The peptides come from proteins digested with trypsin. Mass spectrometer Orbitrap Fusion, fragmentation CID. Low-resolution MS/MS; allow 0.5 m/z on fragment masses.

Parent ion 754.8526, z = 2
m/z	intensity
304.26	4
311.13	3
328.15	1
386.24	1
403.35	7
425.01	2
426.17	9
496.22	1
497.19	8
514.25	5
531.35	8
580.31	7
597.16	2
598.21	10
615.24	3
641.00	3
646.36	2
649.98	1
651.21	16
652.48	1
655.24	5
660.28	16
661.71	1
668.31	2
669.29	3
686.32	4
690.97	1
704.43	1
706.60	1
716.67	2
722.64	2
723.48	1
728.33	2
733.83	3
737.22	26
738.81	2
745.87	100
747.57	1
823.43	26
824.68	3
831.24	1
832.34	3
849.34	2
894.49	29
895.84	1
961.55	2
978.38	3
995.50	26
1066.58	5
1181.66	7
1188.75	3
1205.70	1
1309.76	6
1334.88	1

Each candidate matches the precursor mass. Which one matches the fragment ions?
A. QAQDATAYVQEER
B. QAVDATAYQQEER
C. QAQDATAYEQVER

Candidate C, QAQDATAYEQVER. b and y ions matched to peaks: 17 for A, 6 for B and 20 for C.

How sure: 99%
Fragment matches: 304.26 y(2), 311.13 b(3)-NH3, 403.35 y(3), 426.17 b(4)-NH3, 497.19 b(5)-NH3, 514.25 b(5), 531.35 y(4), 598.21 b(6)-NH3, 615.24 b(6), 660.28 y(5), 668.31 b(7)-H2O, 669.29 b(7)-NH3, 686.32 b(7), 745.87 precursor-H2O++, 823.43 y(6), 832.34 b(8)-NH3, 849.34 b(8), 894.49 y(7), 978.38 b(9), 995.50 y(8), 1066.58 y(9), 1181.66 y(10), 1309.76 y(11)